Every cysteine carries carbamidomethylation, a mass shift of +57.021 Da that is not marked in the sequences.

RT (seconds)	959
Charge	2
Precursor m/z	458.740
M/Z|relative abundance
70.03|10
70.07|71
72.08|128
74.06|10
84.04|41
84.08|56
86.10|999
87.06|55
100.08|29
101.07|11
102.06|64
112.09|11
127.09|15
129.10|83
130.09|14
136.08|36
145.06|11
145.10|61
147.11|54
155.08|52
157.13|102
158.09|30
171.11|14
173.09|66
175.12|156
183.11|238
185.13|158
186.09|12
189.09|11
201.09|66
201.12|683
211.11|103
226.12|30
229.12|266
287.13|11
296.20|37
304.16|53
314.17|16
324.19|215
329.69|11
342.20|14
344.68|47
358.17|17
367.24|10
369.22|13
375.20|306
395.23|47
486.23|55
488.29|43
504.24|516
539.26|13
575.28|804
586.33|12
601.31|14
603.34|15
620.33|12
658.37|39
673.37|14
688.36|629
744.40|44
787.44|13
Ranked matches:
1) EVLAEAER, 0.99
Elemental formula: C38H65N11O15
Calculated mass: 915.4662 Da
Share of listed intensity explained: 83%
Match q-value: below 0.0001
Protein's organism: Nezara viridula
Neutral mass: 915.465 Da
Peaks accounted for:
y1 +R 175.12
y2 +E 304.16
y3 +A 375.20
y4 +E 504.24
y5 +A 575.28
y6 +L 688.36
y6(2+) 344.68
y7 +V 787.44
b2 +EV 229.12
b3 +L 342.20
y1-NH3 158.09
y2-NH3 287.13
y3-NH3 358.17
y4-H2O 486.23
b2-H2O 211.11
b3-H2O 324.19
b4-H2O 395.23
a1 102.06
a2 201.12
internal-LA-CO 157.13
internal-AE-CO 173.09
internal-LA 185.13
internal-AE 201.09
internal-LAE 314.17
imm V 72.08
imm E-H2O 84.04
imm L/I 86.10
imm R-NH3 112.09

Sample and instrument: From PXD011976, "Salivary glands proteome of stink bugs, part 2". Organism: Nezara viridula. Recorded for this sample: material: salivary glands; sex and stage: mature female; extract: soluble protein extract, trypsin digest. Digest: trypsin. MS used: Q Exactive Plus.